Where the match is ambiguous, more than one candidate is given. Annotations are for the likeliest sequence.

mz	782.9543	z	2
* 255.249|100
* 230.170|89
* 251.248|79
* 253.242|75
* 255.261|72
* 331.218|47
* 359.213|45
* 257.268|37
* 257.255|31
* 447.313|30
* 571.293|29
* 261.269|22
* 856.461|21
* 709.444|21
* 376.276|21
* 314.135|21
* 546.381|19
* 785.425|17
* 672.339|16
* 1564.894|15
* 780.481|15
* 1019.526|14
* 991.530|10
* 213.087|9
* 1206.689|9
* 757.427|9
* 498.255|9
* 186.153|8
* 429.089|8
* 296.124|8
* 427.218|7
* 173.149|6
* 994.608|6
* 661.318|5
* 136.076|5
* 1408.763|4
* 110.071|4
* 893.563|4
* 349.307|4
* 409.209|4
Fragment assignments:
ion	m/z
y(1) +K(tmt)	376.276
y(2) +A	447.313
y(3) +V	546.381
y(4) +Y	709.444
y(5) +A	780.481
y(6) +L	893.563
y(7) +T	994.608
y(9) +PD	1206.689
b(1) +(tmt)-E	359.213
b(3) +PD	571.293
b(4) +T	672.339
b(5) +L	785.425
b(6) +A	856.461
b(7) +Y	1019.526
a(1)	331.218
a(5)	757.427
a(7)	991.530
prec	1564.894
internal PDT-H2O	296.124
internal PDT	314.135
internal PDTL	427.218
internal PDTLA	498.255
internal PDTLAY	661.318
imm. Y	136.076
whole tag	230.170
Rank 1: (tmt)-EPDTLAYVAK(tmt) (99%)
Modified residues: a TMT 6/10/11-plex tag on the N-terminus and a TMT 6/10/11-plex tag on K10
Formula: C66[13C]8H119N13[15N]2O21
Error: +1.7 ppm
Matched intensity: 51%
Backbone bonds with an ion: 8 of 9
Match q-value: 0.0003
Organism: Cyprinodon variegatus
Order not fixed by the main ion series: P2-D3

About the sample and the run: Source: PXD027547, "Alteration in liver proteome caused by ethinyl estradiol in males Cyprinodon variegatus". Organism: Cyprinodon variegatus. Conditions of this sample: run type: fraction series; material: liver; sex: male; TMT mix: 5 ethinyl estradiol 100 ng/L pools and 5 solvent control (DMSO) pools; time: 7 days exposure. Proteolysis: trypsin. Source instrument: LTQ Orbitrap Elite.